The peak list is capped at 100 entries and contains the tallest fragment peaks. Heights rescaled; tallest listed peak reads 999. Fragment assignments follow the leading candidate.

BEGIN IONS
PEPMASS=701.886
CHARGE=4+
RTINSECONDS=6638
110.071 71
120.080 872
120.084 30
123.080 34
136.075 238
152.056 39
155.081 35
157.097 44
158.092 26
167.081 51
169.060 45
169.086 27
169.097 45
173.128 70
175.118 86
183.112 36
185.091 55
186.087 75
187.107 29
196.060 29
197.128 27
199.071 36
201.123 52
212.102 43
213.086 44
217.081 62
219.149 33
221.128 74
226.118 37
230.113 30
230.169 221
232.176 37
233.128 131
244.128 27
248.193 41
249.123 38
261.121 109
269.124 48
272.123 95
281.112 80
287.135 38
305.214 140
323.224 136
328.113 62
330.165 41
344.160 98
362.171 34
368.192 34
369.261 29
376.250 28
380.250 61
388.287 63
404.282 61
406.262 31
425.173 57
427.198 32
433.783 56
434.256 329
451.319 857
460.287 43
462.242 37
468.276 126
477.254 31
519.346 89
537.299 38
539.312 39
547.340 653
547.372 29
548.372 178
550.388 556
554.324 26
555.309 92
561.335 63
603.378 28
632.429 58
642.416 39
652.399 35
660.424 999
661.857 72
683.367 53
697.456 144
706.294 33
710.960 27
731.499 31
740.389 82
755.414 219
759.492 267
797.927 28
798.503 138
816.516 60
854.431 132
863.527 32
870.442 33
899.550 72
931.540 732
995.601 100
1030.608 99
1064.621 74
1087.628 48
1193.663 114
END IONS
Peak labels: y1 (451.319); y2 (550.388); y3 (697.456); y4 (798.503); y5 (899.550); b1 (434.256); b2 (547.340); b3 (660.424); b4 (759.492); b5 (816.516); b6 (931.540); b7 (1030.608); b8 (1087.628); b3-18 (642.416); a1 (406.262); a2 (519.346); a3 (632.429); a4 (731.499); VG internal (157.097); GQ-28 internal (158.092); TV-28 internal (173.128); TV-18 internal (183.112); DP-28 internal (185.091); GQ internal (186.087); TV internal (201.123); QT-18 internal (212.102); DP internal (213.086); TF-28 internal (221.128); QT internal (230.113); PY-28 internal (233.128); TF internal (249.123); PY internal (261.121); GQT-18 internal (269.124); VGD internal (272.123); GQT internal (287.135); DDP internal (328.113); PYT-18 internal (344.160); PYT internal (362.171); immonium F (120.080); immonium Y (136.075); cleaved tag (305.214)
Candidates, best first: {"[TMTpro]-EILVGDVGQTVDDPYTTFVK[TMTpro]": 0.99}
PTMs: a TMTpro tag on the N-terminus and a TMTpro tag on K20
Monoisotopic mass: 2803.5141 Da
Backbone bonds with an ion: 13 of 19
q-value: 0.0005
Source protein: Cofilin-1 (Cfl1, P18760)
Location: 54-73
Organism: Mus musculus

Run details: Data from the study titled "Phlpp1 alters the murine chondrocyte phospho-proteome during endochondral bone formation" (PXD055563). The sample was sourced from Mus musculus. Conditions of this sample: material: chondrocytes; extract: phosphopeptide enriched (Fe-NTA); fraction: 12. Proteins were proteolysed with trypsin. The peptides were measured on Orbitrap Fusion Lumos.